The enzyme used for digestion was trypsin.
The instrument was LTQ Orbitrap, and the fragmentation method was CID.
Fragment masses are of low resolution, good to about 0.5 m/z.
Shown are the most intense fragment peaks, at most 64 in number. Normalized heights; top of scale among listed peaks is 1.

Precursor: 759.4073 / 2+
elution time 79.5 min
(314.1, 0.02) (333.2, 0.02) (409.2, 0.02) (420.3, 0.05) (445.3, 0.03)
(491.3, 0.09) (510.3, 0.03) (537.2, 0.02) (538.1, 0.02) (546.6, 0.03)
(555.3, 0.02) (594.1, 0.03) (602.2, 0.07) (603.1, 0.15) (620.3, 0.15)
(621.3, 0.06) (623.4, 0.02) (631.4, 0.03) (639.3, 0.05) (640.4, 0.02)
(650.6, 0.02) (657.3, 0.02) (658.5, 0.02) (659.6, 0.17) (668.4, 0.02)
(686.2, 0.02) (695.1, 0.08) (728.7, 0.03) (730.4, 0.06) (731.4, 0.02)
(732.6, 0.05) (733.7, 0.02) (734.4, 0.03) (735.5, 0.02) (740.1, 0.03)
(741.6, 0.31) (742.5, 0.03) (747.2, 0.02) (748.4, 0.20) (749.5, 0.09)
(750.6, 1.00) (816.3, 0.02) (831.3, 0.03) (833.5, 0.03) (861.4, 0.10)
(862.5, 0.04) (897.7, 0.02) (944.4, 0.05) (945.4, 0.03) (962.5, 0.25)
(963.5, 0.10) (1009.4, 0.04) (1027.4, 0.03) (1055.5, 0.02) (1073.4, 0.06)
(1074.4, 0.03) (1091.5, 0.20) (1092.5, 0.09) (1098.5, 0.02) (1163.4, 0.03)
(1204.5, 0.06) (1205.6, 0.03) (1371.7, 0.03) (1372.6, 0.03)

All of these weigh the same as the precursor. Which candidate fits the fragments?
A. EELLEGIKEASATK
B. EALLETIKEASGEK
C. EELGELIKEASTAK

B

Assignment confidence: firm, 99%
Peak assignments: 333.2: y(3) +GEK | 491.3: y(5) +AS | 620.3: y(6) +E | 748.4: y(7) +K | 861.4: y(8) +I | 962.5: y(9) +T | 1091.5: y(10) +E | 1204.5: y(11) +L | 603.1: y(11)(2+) | 659.6: y(12)(2+) +L | 695.1: y(13)(2+) +A | 314.1: b(3) +EAL | 657.3: b(6) +LET | 1098.5: b(10) | 602.2: y(6)-H2O | 730.4: y(7)-H2O | 944.4: y(9)-H2O | 1073.4: y(10)-H2O | 409.2: b(4)-H2O | 639.3: b(6)-H2O | 750.6: p-H2O(2+) | 621.3: y(6) M+1 | 640.4: b(6)-H2O M+1 | 749.5: y(7) M+1 | 862.5: y(8) M+1 | 963.5: y(9) M+1 | 1092.5: y(10) M+1 | 1205.6: y(11) M+1